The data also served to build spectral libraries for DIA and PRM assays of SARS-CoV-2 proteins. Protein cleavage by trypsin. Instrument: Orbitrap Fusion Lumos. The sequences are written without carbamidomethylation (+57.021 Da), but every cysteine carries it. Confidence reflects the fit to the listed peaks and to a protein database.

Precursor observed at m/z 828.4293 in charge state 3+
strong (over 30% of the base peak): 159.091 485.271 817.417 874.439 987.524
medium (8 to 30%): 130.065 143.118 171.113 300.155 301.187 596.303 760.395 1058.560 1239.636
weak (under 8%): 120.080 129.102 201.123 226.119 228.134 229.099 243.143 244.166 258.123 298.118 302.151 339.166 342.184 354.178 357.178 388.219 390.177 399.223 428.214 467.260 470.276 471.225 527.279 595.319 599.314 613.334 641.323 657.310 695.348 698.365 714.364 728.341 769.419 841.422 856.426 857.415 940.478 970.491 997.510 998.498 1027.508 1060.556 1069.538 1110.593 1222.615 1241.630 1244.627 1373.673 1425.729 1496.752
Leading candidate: AVEVQNKPMIEWALGGFQPSGPK, 99%
PTMs: none
Precursor mass error: -0.7 ppm
Intensity explained: 89%
Bonds covered: 19 of 22
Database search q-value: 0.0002
Residues the ladder does not order: A1-V2, P8-M9, P22-K23
Ion assignments: y9+ at 874.439; y5+ at 485.271; W immonium at 159.091; y10+ at 987.524; y8+ at 817.417; b11+ at 1239.636; b3+ at 300.155; y11+ at 1058.560; b2+ at 171.113; a2+ at 143.118; y6-NH3+ at 596.303; y3+ at 301.187; y7+ at 760.395; b4+ at 399.223; b12+ at 1425.729; y12+ at 1244.627; PMIE internal at 471.225; b13+ at 1496.752; y5-H2O+ at 467.260; y2+ at 244.166; b10+ at 1110.593; y1-H2O+ at 129.102; y6+ at 613.334; b6+ at 641.323; F immonium at 120.080; b9+ at 997.510; PMI internal at 342.184; y9-H2O+ at 856.426; PMIEWA internal at 728.341; y6-H2O+ at 595.319; y4+ at 388.219; y9-NH3+ at 857.415; y10-NH3+ at 970.491; EVQ internal at 357.178; WA internal at 258.123; PM internal at 229.099; VQ internal at 228.134; b11-NH3+ at 1222.615; b7+ at 769.419; NK internal at 243.143; PSGP internal at 339.166; y13+ at 1373.673; KPMI internal at 470.276; QP internal at 226.119; GGFQ internal at 390.177; b5+ at 527.279